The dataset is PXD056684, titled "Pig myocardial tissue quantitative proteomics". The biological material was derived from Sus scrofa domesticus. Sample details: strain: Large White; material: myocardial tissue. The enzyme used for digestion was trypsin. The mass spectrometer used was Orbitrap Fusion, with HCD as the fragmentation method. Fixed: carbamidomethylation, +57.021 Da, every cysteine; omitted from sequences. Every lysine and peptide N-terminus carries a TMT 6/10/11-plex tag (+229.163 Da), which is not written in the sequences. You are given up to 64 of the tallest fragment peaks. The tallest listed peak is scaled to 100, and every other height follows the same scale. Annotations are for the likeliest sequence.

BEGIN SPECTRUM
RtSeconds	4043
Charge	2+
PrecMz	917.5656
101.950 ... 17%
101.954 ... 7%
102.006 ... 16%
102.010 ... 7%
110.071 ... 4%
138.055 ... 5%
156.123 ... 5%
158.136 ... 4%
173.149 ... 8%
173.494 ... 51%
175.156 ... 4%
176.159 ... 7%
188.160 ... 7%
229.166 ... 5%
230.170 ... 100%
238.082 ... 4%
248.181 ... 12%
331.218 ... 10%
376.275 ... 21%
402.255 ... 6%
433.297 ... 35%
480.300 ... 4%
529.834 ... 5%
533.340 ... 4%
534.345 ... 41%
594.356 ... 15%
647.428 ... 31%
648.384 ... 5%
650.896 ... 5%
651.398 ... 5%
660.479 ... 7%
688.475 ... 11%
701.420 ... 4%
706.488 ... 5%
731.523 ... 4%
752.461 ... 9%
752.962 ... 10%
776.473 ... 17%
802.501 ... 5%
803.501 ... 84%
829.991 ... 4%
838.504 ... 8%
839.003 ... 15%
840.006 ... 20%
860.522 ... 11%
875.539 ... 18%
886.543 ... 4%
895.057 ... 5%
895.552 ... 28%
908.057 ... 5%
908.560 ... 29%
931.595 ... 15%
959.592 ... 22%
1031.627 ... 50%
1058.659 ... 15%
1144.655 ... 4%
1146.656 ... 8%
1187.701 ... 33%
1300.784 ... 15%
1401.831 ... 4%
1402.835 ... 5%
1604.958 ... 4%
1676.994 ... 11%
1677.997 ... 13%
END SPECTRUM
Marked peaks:
m/z 230.170: whole tag
m/z 803.501: b3
m/z 1031.627: y8
m/z 534.345: y3
m/z 433.297: y2
m/z 1187.701: b7
m/z 647.428: y4
m/z 908.560: p-H2O 2+
m/z 959.592: b5
m/z 376.275: y1
m/z 875.539: y6
m/z 776.473: y5
m/z 594.356: b7 2+
m/z 1300.784: b8
m/z 931.595: a5
m/z 1058.659: b6
m/z 860.522: b4
m/z 688.475: b2
m/z 331.218: b1
m/z 752.962: y10 2+ iso1
m/z 752.461: y10 2+
m/z 1146.656: y9
m/z 660.479: a2
m/z 651.398: b8 2+ iso1
m/z 529.834: b6 2+
m/z 1402.835: b9 iso1
m/z 650.896: b8 2+
m/z 1401.831: b9
m/z 701.420: b9 2+
m/z 480.300: b5 2+
Likeliest peptide: TKDGVVEITGK [99%]
Modified residues: only the fixed ones; Mass error: -0.7 ppm; Bond coverage: 10 of 10; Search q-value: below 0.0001